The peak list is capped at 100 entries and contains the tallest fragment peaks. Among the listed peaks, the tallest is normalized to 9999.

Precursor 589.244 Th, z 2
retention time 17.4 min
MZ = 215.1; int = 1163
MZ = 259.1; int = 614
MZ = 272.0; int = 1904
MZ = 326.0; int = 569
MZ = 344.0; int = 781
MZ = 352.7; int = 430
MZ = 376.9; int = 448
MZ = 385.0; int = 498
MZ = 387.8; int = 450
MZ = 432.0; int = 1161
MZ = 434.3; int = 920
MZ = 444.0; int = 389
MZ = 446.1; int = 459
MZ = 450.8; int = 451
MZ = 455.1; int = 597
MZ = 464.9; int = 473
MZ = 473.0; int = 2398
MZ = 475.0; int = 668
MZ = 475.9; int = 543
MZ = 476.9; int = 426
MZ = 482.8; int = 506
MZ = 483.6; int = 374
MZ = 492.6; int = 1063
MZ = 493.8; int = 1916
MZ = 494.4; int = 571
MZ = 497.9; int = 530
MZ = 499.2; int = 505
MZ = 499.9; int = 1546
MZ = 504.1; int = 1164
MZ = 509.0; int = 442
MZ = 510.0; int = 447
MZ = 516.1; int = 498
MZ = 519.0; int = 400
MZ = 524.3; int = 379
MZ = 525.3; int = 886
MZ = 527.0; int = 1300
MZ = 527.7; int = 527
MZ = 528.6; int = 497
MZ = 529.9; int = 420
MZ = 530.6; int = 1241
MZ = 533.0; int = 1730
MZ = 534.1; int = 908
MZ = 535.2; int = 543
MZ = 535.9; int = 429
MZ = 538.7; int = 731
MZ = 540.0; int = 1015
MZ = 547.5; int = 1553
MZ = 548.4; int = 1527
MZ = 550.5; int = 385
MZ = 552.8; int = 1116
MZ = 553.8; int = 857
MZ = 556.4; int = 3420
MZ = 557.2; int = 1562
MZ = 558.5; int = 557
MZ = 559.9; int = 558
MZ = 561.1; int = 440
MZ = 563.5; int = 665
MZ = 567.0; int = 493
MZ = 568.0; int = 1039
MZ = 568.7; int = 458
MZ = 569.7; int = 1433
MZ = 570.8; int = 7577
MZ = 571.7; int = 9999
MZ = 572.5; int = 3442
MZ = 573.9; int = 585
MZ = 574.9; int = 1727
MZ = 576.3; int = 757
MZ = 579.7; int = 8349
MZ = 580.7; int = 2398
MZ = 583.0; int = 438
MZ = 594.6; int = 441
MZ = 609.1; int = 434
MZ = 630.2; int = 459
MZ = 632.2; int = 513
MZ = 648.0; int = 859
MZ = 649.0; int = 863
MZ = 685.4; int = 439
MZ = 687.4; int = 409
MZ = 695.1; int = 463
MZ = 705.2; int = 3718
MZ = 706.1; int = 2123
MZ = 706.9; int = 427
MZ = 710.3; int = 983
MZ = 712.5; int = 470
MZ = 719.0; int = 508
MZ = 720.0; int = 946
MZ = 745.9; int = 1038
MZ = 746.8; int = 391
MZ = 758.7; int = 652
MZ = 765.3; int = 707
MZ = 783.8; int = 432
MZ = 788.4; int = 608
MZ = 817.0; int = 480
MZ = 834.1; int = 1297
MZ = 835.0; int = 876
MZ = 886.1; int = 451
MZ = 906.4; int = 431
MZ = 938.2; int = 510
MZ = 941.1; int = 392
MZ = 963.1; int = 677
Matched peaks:
272.0: y(2) +PR
432.0: y(3) +C(+57.02)
533.0: y(4) +T
648.0: y(5) +D
705.2: y(6) +G
834.1: y(7) +E
215.1: b(2) +VD
344.0: b(3) +E
473.0: b(4) +E
529.9: b(5) +G
516.1: y(4)-17
630.2: y(5)-18
326.0: b(3)-18
455.1: b(4)-18
706.1: y(6) isotope
835.0: y(7) isotope
Match: VDEEGDTC(+57.02)PR (0.99)
Formula: C45H72N14O21S | Explained intensity: 19% | Bonds covered: 7 of 9 | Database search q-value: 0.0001 | Observed mass: 1176.473 Da | Order taken from the database: V1-D2, P9-R10

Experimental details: The digest was prepared with trypsin. How were the ions fragmented? By CID. The fragment scans are low resolution (about ±0.5 m/z).